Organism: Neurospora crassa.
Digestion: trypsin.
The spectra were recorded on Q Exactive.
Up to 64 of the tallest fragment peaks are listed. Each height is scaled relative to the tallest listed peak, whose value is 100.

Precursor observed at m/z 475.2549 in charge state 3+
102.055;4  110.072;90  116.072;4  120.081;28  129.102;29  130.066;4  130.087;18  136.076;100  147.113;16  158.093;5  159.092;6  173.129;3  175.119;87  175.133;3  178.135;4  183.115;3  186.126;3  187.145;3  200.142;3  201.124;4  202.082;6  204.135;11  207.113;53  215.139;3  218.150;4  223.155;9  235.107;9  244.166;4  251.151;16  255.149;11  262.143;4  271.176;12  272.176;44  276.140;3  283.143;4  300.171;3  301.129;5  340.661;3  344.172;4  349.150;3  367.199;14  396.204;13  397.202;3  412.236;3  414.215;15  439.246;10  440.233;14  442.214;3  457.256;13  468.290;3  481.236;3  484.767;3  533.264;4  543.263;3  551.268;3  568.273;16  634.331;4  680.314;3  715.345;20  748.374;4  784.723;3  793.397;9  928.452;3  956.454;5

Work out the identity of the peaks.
{"Imm-E": 102.055, "Imm-H": 110.072, "y1-H2O": 129.102, "y1-NH3": 130.087, "Imm-Y": 136.076, "y1": 147.113, "y2-NH3": 201.124, "y2": 218.150, "a2": 223.155, "b2": 251.151, "b4++": 276.140, "internal YH": 301.129, "b5++": 340.661, "b3-H2O": 396.204, "b6++": 397.202, "b3": 414.215, "y4": 468.290, "b4-H2O": 533.264, "b4": 551.268, "b5": 680.314, "b6": 793.397, "b7": 956.454}

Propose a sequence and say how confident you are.
- HLYHELYHLAK, probability 0.99

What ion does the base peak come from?
m/z: 136.076 | Ion: Imm-Y | Description: the immonium ion of tyrosine

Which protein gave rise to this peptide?
Ribosomal protein L19 (NCU05804, Q7S5N9), residues 118 to 128.